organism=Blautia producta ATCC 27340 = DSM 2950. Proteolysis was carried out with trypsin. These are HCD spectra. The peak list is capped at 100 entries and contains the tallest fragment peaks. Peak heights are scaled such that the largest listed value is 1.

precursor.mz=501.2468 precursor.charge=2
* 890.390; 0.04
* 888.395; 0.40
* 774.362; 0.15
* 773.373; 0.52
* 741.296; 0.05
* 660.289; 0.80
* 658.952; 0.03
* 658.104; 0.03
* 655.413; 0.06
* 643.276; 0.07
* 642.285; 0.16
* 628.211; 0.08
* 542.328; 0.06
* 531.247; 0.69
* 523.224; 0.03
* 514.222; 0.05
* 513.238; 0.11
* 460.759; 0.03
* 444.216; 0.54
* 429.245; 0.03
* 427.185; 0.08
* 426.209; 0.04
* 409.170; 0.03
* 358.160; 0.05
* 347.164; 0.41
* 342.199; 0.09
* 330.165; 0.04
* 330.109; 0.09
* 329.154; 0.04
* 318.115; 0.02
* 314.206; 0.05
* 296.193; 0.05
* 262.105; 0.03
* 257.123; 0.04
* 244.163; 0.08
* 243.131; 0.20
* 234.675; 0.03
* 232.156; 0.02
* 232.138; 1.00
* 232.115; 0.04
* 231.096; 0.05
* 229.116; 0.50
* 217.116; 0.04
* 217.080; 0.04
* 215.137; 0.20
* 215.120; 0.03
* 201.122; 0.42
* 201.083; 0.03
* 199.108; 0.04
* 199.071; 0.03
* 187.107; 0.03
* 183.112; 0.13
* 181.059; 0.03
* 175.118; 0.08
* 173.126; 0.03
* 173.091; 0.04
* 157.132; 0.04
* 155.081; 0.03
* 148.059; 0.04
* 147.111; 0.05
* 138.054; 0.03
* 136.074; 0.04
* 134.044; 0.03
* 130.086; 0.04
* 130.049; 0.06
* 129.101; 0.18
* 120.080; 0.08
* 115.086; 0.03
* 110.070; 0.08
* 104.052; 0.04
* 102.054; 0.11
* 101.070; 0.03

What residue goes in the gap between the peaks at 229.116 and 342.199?
Observed difference: 113.083. Matching residue: leucine or isoleucine (L/I). Residue mass: 113.084.

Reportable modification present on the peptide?
Modified: yes (deamidation on N7).

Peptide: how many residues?
A total of 9 residues.

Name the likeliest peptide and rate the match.
LDIESPN(deam)GR
How sure: 98%
Other contenders: -

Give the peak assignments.
imm E = 102.054, y_1 = 175.118, int ES-H2O = 199.071, a_2 = 201.122, int IE-CO = 215.137, int ES = 217.080, b_2 = 229.116, y_2 = 232.138, int IE = 243.131, y_5-H2O 2+ = 257.123, a_3 = 314.206, y_3-H2O = 329.154, int IES = 330.165, b_3 = 342.199, y_3 = 347.164, int DIE = 358.160, y_4-H2O = 426.209, y_4-NH3 = 427.185, y_4 = 444.216, y_5-H2O = 513.238, y_5-NH3 = 514.222, y_5 = 531.247, y_6-H2O = 642.285, y_6 = 660.289, y_7 = 773.373, y_8 = 888.395

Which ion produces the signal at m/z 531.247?
m/z 531.247 is assigned as y_5, that is, the last 5 residues (SPNGR), charge 1+.

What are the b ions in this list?
b2 and b3.

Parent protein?
Phosphate propanoyltransferase (GXM18_13190, A0ABX6JC79), residues 140 to 148.